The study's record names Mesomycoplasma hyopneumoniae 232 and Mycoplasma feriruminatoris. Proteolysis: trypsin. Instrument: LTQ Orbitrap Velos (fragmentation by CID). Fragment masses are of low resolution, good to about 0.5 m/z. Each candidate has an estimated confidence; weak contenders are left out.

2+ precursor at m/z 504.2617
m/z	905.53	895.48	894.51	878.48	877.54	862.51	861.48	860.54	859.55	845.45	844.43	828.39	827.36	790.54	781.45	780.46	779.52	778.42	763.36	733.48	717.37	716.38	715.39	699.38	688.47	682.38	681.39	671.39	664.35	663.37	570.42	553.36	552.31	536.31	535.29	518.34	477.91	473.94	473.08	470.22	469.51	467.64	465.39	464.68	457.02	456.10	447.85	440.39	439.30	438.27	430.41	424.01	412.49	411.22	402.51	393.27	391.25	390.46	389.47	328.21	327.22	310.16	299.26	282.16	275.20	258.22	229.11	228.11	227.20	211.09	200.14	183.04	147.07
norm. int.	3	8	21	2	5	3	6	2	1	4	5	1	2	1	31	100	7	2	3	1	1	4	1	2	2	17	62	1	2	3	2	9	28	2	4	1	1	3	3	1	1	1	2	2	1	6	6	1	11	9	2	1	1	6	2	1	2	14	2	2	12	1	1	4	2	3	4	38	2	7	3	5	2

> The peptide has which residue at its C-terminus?
K, lysine.

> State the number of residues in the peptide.
Residue count: 8.

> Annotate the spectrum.
147.07: y1+ +K | 275.20: y2+ +Q | 438.27: y3+ +Y | 552.31: y4+ +N | 681.39: y5+ +E | 780.46: y6+ +V | 894.51: y7+ +N | 447.85: y7++ | 228.11: b2+ +IN | 327.22: b3+ +V | 861.48: b7+ | 258.22: y2-NH3+ | 535.29: y4-NH3+ | 663.37: y5-H2O+ | 763.36: y6-NH3+ | 211.09: b2-NH3+ | 716.38: b6-NH3+ | 844.43: b7-NH3+ | 200.14: a2+ | 536.31: y4-NH3+ M+1 | 553.36: y4+ M+1 | 682.38: y5+ M+1 | 717.37: b6-NH3+ M+1 | 781.45: y6+ M+1 | 845.45: b7-NH3+ M+1 | 862.51: b7+ M+1 | 895.48: y7+ M+1

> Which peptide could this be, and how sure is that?
- INVENYQK (0.99)

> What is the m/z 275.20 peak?
The peak at m/z 275.20 belongs to y2+, i.e. the last 2 residues (QK), charge 1+.

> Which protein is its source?
AB hydrolase-1 domain-containing protein (mhp126, Q601S5, Mesomycoplasma hyopneumoniae), residues 69 to 76.

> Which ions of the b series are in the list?
b2, b3 and b7.